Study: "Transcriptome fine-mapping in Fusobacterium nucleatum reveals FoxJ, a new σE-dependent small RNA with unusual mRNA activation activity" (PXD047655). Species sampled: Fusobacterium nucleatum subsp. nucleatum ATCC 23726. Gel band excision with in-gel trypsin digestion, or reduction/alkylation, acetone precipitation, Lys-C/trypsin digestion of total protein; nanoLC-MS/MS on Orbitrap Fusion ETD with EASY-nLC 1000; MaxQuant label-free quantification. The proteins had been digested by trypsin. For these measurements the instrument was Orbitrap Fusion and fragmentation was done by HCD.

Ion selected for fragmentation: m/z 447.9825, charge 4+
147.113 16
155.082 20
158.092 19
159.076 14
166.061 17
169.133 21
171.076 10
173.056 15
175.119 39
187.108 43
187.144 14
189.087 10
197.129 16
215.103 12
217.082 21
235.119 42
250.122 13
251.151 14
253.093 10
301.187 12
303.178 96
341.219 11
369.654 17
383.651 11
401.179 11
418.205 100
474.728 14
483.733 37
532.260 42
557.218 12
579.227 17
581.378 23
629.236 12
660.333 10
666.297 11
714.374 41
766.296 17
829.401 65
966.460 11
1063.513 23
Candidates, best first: {"ITDVTPVPHN(deam)GC(cam)RPPK": 0.90}
PTMs: deamidation on N10 and carbamidomethylation on C12
Calculated monoisotopic mass: 1787.8989 Da
Precursor mass error: +1.1 ppm
Cleavages seen: 6 of 15
Fragment annotation:
147.113,y1
341.219,y3
714.374,y6
829.401,y7
966.460,y8
483.733,y8++
1063.513,y9
532.260,y9++
197.129,b2-H2O
187.144,a2